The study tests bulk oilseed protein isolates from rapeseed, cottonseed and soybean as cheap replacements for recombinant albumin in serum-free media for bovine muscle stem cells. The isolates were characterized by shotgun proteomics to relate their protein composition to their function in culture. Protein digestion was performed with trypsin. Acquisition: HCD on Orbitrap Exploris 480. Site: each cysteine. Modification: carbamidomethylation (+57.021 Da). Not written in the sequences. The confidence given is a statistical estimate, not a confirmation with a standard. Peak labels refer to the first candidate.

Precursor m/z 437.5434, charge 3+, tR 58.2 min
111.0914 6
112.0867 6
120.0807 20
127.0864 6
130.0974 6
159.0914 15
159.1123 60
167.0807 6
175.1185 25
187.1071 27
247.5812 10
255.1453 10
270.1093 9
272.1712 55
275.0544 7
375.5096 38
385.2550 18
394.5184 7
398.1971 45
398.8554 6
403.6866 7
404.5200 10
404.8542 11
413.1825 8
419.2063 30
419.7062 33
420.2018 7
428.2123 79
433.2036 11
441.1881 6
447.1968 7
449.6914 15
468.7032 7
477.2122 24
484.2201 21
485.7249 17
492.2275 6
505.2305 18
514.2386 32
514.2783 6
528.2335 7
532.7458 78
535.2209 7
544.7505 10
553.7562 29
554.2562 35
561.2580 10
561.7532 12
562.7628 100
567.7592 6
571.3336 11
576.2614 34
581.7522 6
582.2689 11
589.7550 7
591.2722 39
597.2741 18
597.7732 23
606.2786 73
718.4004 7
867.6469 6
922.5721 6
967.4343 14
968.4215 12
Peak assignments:
ion	m/z
imm. R-NH3	112.0867
imm. F	120.0807
imm. W	159.0914
a2	159.1123
y1	175.1185
b2	187.1071
y2-NH3	255.1453
y2	272.1712
y9+++	375.5096
y3	385.2550
y10+++	404.5200
y10+++ iso1	404.8542
y7-NH3++	477.2122
y7++	485.7249
y8-H2O++	505.2305
y8++	514.2386
y9-H2O++	553.7562
y9-H2O++ iso1	554.2562
y9++	562.7628
y4	571.3336
y10-H2O++	597.2741
y10-H2O++ iso1	597.7732
y10++	606.2786
y5	718.4004
Putative peptide: VSPGDVFWIPR with a calcium ion in place of two protons (+37.947 Da) (unlocalised)
ID confidence: probable, 90%
Close rivals: none close